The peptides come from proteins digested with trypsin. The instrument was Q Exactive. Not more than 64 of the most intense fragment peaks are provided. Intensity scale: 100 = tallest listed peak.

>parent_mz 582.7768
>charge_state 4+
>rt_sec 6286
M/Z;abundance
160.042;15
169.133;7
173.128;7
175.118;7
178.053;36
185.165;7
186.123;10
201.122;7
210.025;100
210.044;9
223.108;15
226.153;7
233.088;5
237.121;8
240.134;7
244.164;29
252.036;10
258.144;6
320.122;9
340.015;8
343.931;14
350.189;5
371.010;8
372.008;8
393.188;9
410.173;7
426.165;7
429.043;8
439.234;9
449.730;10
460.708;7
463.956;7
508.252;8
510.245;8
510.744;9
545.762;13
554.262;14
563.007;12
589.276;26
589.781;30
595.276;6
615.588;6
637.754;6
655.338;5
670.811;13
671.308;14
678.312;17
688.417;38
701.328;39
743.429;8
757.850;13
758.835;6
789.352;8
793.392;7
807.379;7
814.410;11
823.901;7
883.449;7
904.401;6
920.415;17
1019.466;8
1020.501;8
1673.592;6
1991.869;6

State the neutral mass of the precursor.
The value is 2327.078 Da, the product of (m/z − 1.00728) and 4.

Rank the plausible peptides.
{"KYFDFLSSYSAVNQGHCHPK": 0.99}

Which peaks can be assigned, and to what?
y2 at 244.164, y6 at 678.312, y8 at 920.415, y8^2 at 460.708, y9^2 at 510.245, y10^2 at 545.762, y11^2 at 589.276, y11^3 at 393.188, y12^2 at 670.811, y14^2 at 757.850, b3 at 439.234, b4 at 554.262, b5 at 701.328, b6 at 814.410, y2-H2O at 226.153, y7-NH3 at 789.352, internal-SAV-H2O at 240.134, internal-SAV at 258.144, internal-FDF at 410.173, internal-YFD at 426.165, y9^2 13C at 510.744, y11^2 13C at 589.781, y12^2 13C at 671.308

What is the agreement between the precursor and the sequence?
The expected m/z is 582.7771, making the error -0.5 ppm.